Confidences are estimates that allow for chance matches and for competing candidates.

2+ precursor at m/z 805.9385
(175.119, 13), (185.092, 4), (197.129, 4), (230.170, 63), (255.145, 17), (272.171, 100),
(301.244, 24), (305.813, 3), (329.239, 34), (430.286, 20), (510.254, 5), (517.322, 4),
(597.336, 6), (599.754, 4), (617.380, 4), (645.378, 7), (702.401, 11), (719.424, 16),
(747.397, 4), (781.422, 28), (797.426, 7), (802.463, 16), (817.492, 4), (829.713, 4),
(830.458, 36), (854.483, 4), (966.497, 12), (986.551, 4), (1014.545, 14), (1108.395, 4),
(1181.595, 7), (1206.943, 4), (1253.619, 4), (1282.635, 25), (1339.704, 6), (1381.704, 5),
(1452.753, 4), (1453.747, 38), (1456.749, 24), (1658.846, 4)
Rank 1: [TMT6plex]-VTSQGQPSPVEPR [very high, 99%]
Modifications: a TMT 6/10/11-plex tag on the N-terminus
Calculated monoisotopic mass: 1609.8627 Da
Error: -0.1 ppm
Matched intensity: 79%
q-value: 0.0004
Source protein: Ral GTPase-activating protein subunit alpha-2 (RALGAPA2, Q2PPJ7)
Organism: Homo sapiens
Neutral mass: 1609.862 Da
Order not fixed by the main ion series: P7-S8, P9-E11
What each peak is: 175.119 is y1, 185.092 is int PS, 197.129 is int PV, 230.170 is whole tag, 255.145 is y2-17, 272.171 is y2, 301.244 is a1, 329.239 is b1, 430.286 is b2, 510.254 is int PSPVE, 517.322 is b3, 597.336 is y5, 617.380 is a4, 645.378 is b4, 702.401 is b5, 781.422 is y7, 797.426 is p-17(2+), 802.463 is a6, 830.458 is b6, 966.497 is y9, 986.551 is a8, 1014.545 is b8, 1181.595 is y11, 1282.635 is y12, 1339.704 is b11

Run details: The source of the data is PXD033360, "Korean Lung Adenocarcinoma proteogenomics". Source organism: Homo sapiens. Digestion protease: trypsin. Spectra from Q Exactive, fragmentation method HCD.